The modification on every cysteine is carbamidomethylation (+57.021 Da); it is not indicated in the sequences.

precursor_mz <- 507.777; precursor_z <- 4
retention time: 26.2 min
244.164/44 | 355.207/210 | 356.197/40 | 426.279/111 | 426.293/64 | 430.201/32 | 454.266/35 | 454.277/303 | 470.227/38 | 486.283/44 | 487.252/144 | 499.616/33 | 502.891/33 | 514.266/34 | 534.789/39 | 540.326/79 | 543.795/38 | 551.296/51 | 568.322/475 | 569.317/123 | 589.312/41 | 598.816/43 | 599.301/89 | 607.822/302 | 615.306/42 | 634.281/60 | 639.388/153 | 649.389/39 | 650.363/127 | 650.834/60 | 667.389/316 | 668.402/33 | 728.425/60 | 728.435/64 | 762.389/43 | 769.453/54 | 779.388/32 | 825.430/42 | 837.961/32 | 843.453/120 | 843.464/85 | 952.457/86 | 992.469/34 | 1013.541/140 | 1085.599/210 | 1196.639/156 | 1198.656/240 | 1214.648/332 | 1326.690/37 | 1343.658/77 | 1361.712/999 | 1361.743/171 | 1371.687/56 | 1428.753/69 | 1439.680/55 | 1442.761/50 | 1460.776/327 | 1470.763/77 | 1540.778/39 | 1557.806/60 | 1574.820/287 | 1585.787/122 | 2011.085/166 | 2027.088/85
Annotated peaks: [(1214.648, "b11"), (607.822, "b11^2+"), (1196.639, "b11-H2O"), (569.317, "y4-NH3"), (599.301, "b11-NH3^2+"), (1343.658, "b12"), (1442.761, "b13"), (244.164, "y2"), (598.816, "b11-H2O^2+"), (534.789, "b10-H2O^2+"), (543.795, "b10^2+"), (454.266, "b4-H2O"), (668.402, "y5-NH3")]
Shortlist:
1) KIETIVEGESQEVWRPK, 0.80

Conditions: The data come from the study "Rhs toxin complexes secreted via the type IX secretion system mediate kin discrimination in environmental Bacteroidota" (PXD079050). Sample organism: Chryseobacterium nematophagum. The sample: material: culture supernatant (secreted proteins); genotype: wild type; time: overnight culture; extract: TCA precipitation. Digestion of the proteins employed trypsin. The measurements were made on timsTOF HT.